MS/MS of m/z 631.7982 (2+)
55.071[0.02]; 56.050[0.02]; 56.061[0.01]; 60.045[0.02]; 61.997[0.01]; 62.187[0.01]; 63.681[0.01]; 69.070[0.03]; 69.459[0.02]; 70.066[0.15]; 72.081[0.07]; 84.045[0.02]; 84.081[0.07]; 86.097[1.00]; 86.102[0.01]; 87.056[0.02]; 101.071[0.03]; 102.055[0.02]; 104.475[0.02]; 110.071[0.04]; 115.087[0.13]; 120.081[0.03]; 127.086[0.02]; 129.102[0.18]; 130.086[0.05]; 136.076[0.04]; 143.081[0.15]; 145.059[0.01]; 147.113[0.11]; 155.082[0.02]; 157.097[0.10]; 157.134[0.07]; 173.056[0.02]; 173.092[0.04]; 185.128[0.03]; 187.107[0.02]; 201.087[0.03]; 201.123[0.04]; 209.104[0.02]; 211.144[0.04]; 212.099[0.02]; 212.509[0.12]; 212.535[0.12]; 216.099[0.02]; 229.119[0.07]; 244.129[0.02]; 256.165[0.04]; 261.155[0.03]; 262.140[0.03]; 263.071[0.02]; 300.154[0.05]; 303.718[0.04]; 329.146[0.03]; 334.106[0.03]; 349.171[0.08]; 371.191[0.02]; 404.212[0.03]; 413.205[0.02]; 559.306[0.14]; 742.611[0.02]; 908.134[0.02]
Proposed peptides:
  AAIDAM[Oxidation]DPLSDK (99%)
Theoretical neutral mass: 1261.5860 Da
Precursor mass error: -3.3 ppm
Backbone bonds with an ion: 7 of 11
Organism: Fructobacillus tropaeoli
Precursor neutral mass: 1261.582 Da
Residues the ladder does not order: A5-D7, P8-L9
Ion assignments:
- 86.097: imm L/I
- 129.102: y1-18
- 70.066: imm P
- 143.081: b2
- 559.306: y5
- 115.087: a2
- 147.113: y1
- 349.171: y3
- 157.134: int AI-28
- 84.081: imm K-17
- 229.119: int ID
- 130.086: y1-17
- 300.154: int AID
- 211.144: int PL
- 256.165: b3
- 201.123: int LS
- 262.140: y2
- 185.128: int AI
- 334.106: int DAM[Oxidation]
- 371.191: b4
- 413.205: int DPLS
- 244.129: y2-18
- 60.045: imm S
- 263.071: int M[Oxidation]D

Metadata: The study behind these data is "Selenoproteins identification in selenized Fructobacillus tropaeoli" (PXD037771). This one is from Fructobacillus tropaeoli. Conditions of this sample: strain: CRL 2034; material: cell-free extract; medium: MRSf; time: 24 h growth; extract: size-exclusion chromatography selenium peak fraction, trypsin digest. Digestion of the proteins employed trypsin. Spectra were recorded on Q Exactive HF using HCD fragmentation.